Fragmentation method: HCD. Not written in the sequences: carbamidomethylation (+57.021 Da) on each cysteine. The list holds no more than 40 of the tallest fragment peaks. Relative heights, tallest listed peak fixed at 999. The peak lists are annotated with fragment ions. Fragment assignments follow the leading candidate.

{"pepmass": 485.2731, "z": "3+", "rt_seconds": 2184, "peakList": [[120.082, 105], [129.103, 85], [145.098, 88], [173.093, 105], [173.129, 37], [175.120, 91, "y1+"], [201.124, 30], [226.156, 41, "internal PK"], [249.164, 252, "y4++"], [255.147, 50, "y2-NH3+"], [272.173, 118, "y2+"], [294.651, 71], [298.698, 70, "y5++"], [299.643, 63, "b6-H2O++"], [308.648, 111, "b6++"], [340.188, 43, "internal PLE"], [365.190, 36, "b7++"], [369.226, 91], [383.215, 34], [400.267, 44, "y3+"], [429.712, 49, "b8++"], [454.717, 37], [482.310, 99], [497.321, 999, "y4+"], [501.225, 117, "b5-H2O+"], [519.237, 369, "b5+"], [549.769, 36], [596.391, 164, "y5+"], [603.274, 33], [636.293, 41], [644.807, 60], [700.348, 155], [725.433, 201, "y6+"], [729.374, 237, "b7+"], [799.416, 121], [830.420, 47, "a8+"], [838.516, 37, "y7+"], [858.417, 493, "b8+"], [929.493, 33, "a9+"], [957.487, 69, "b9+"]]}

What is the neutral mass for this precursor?
1452.797 Da, where the mass equals 3 times (m/z − 1.00728).

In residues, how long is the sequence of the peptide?
13 residues in total.

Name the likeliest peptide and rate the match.
RMGSSPLEVPKPR
Probability: 0.99

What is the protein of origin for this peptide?
Phosphatidylinositol-3,5-bisphosphate 3-phosphatase MTMR14 (MTMR14, Q8NCE2), residues 526 to 538.

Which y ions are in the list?
y1, y2, y3, y4, y5, y6 and y7.